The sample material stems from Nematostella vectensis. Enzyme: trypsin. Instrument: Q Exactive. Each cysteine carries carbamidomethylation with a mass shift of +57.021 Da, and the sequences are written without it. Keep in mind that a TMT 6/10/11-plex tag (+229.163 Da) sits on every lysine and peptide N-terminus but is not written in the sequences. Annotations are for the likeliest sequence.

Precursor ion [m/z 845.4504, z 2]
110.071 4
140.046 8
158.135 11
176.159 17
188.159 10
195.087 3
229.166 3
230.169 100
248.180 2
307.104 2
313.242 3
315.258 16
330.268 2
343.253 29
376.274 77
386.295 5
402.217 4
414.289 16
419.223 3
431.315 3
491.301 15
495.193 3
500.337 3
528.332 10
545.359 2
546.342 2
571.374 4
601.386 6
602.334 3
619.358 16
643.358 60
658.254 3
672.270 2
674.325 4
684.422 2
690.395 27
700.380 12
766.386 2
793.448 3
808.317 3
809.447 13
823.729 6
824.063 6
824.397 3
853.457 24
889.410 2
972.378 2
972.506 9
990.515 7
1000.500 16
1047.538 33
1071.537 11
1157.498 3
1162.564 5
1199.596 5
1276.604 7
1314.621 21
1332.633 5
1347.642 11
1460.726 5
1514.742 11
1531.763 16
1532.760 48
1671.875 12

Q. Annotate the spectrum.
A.
y1+ +K: 376.274
y2+ +D: 491.301
y3+ +Q: 619.358
y4+ +A: 690.395
y5+ +Y: 853.457
y6+ +H: 990.515
y7+ +G: 1047.538
y8+ +D: 1162.564
y9+ +N: 1276.604
y10+ +A: 1347.642
y10++: 674.325
b1+ +L: 343.253
b2+ +A: 414.289
b3+ +N: 528.332
b4+ +D: 643.358
b5+ +G: 700.380
b6++ +H: 419.223
b7+ +Y: 1000.500
b8+ +A: 1071.537
b9+ +Q: 1199.596
b10+ +D: 1314.621
y3-NH3+: 602.334
y6-H2O+: 972.506
a1+: 315.258
a2+: 386.295
a3+: 500.337
internal GH: 195.087
imm(H): 110.071
intact tag: 230.169

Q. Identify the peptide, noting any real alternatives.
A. LANDGHYAQDK 0.99

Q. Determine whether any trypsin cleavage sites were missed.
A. No, none.

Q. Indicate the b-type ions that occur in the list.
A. b1, b2, b3, b4, b5, b6, b7, b8, b9 and b10.

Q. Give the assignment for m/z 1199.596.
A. The peak at m/z 1199.596 is b9+: the first 9 residues (LANDGHYAQ), charge 1+.